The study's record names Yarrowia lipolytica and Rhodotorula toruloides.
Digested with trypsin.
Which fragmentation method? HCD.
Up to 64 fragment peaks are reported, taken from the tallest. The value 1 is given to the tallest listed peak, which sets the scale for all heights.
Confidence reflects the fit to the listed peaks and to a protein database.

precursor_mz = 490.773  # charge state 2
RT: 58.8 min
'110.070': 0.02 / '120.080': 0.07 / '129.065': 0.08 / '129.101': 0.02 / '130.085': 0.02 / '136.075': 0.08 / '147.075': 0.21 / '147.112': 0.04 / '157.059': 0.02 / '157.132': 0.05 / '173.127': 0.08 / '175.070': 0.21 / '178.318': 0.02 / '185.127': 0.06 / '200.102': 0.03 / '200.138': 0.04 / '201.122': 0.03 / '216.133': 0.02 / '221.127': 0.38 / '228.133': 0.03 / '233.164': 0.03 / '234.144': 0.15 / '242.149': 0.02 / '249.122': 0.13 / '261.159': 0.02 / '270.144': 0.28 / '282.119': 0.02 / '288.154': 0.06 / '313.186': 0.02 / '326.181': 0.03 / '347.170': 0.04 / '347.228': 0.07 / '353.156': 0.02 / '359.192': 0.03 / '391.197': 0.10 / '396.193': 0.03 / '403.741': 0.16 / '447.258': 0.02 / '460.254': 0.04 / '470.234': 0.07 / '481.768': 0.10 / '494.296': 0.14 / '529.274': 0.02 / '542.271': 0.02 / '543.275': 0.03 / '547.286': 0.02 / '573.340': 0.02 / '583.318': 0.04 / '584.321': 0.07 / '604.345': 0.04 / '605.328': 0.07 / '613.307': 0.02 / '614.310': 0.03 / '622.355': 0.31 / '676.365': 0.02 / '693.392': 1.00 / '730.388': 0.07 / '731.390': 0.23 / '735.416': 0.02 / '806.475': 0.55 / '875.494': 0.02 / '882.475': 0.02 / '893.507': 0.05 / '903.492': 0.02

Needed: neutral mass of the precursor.
First m/z − 1.00728, then × 2: 979.531 Da.

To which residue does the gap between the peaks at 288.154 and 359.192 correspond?
The residue matching the gap of 71.038 is alanine (A), residue mass 71.037.

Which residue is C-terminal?
K (lysine).

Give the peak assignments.
y6 (693.392), y7 (806.475), y5 (622.355), b3-H2O (270.144), b2 (175.070), a2 (147.075), y7++ (403.741), y2 (234.144), y4 (494.296), prec-H2O++ (481.768), internal SL-CO (173.127), imm(F) (120.080), y5-NH3 (605.328), y3 (347.228), b3 (288.154), internal LA (185.127), y8 (893.507), internal LA-CO (157.132), y5-H2O (604.345), internal AQF (347.170), y1 (147.112), internal LAQF (460.254), b4 (359.192), internal SL (201.122), internal FL-CO (233.164), internal AQ (200.102), y8++ (447.258), y6-NH3 (676.365), y2-H2O (216.133), y1-NH3 (130.085), y8-H2O (875.494), b2-H2O (157.059), y1-H2O (129.101), internal LAQ (313.186), internal FL (261.159)

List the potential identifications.
SSLAQFLSK
Confidence: very strong

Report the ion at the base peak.
m/z 693.392 is identified as y6, representing the last 6 residues (AQFLSK), charge 1+.

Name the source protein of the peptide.
BY PROTMAP: gi|472587509|gb|EMS25005.1| cohesin complex subunit SA-1/2 [Rhodosporidium toruloides NP11] gi|647398558|emb|CDR42575.1| RHTO0S07e01508g1_1 [Rhodosporidium toruloides] (FGENESH: predicted gene_7.15, A0A0K3CDJ1, Rhodotorula toruloides), residues 246 to 254 (not unique: other genes encoding it, 3).

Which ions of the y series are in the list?
y1, y2, y3, y4, y5, y6, y7 and y8.